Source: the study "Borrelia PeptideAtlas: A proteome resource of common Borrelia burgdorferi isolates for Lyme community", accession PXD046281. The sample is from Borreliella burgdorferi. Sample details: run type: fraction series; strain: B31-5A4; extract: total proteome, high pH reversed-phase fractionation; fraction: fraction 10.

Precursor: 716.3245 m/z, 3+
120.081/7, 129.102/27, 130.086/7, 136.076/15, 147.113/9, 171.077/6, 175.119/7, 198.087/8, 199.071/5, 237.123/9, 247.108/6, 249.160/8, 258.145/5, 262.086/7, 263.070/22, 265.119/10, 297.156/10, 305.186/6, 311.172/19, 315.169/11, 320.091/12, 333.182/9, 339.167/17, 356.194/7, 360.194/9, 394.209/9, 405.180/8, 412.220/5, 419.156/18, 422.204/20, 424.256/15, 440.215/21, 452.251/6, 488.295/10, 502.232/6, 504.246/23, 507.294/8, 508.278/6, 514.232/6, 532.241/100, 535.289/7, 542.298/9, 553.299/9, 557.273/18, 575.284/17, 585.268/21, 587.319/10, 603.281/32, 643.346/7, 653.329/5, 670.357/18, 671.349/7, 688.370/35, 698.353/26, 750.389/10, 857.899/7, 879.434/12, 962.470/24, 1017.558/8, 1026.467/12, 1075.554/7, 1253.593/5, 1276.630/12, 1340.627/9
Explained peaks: Imm-F 120.081; y1 175.119; b2-CH4SO 199.071; b2 263.070; b3 320.091; y4 488.295; y6 750.389; y14^2 857.899; y7 879.434; y8-CH4SO 962.470; y8 1026.467; y9-CH4SO 1075.554; y10 1253.593; y11-CH4SO 1276.630; y11 1340.627
Candidate: M[Oxidation]DGITC[Carbamidomethyl]LSNIM[Oxidation]EFDKNAR
Est. probability: 99%
Could also be: none
PTMs: oxidation on M1, carbamidomethylation on C6 and oxidation on M11
Formula: C87H143N25O32S3
Theoretical neutral mass: 2145.9493 Da
Share of listed intensity explained: 19%
Backbone bonds with an ion: 10 of 17
Precursor neutral mass: 2145.952 Da
Residues the ladder does not order: M1-D2, T5-L7, N9-I10, F13-D14, K15-A17